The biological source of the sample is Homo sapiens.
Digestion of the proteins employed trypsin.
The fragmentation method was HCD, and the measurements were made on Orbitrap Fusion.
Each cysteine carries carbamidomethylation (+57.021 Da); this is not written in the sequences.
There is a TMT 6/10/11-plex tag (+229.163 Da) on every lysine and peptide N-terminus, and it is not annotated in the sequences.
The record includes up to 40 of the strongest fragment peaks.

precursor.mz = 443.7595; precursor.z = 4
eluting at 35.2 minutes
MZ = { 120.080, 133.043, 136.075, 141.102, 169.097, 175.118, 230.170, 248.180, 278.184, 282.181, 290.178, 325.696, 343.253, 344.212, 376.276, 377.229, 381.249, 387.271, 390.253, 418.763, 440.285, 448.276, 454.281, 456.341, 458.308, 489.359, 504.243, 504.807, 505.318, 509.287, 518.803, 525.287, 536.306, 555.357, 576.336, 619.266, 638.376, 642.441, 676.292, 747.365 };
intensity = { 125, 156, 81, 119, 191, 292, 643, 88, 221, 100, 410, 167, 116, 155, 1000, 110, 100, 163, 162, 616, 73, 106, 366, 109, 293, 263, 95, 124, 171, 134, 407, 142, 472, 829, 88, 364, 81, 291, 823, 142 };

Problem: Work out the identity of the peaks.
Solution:
ion	m/z
y1 +K	376.28
y2 +C	536.31
b1 +L	343.25
b2 +L	456.34
b4 +VS	642.44
b5++ +H	390.25
b6++ +G	418.76
b7++ +A	454.28
b8++ +E	518.80
b5-H2O++	381.25
immonium C(cam)	133.04
intact tag	230.17

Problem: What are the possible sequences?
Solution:
  LLVSHGAEVTCK - confident

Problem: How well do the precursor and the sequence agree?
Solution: Expected m/z 443.7590; deviation +1.2 ppm.